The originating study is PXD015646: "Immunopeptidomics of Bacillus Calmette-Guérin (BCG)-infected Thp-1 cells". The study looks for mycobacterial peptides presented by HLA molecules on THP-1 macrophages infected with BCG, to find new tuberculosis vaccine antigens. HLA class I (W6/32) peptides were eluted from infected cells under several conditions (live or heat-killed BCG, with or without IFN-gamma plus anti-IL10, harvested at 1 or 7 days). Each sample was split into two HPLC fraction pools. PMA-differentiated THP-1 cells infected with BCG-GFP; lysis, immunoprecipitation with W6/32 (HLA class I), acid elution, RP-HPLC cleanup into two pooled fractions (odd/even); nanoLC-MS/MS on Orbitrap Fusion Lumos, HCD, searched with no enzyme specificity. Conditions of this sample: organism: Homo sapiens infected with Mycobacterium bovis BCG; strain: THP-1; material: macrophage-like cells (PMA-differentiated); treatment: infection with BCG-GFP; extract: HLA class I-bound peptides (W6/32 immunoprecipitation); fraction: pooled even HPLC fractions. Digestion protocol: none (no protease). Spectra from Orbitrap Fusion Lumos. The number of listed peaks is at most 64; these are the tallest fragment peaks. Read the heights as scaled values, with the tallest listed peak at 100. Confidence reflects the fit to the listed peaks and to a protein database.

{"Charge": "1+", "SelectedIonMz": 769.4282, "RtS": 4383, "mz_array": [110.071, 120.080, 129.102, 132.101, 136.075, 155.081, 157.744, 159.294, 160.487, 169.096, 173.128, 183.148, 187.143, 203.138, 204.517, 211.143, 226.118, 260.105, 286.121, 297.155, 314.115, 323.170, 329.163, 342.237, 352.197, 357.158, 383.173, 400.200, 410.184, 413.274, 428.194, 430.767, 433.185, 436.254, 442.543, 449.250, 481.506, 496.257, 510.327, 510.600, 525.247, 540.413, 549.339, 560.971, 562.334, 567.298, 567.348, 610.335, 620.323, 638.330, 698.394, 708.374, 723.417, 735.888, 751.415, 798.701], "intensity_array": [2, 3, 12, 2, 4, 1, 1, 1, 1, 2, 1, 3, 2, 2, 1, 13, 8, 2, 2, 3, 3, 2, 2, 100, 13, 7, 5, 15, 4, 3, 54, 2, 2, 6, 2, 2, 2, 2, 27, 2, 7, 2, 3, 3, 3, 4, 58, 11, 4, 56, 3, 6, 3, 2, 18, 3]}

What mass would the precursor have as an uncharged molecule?
768.421 Da. Working: subtract the proton mass 1.00728 from the m/z, then multiply by 1.

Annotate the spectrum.
y1 +I 132.10 | y3 +PL 342.24 | y4 +A 413.27 | y5 +P 510.33 | y6 +G 567.35 | y7 +M 698.39 | b3 +AMG 260.11 | b4 +P 357.16 | b5 +A 428.19 | b6 +P 525.25 | b7 +L 638.33 | b5-H2O 410.18 | b7-H2O 620.32 | a4 329.16 | a5 400.20 | a7 610.34 | parent-H2O 751.42 | internal GP 155.08 | internal PA 169.10 | internal PL-CO 183.15 | internal PL 211.14 | internal GPA 226.12 | internal MGP 286.12 | internal GPAP 323.17

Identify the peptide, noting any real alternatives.
  AMGPAPLI - 99%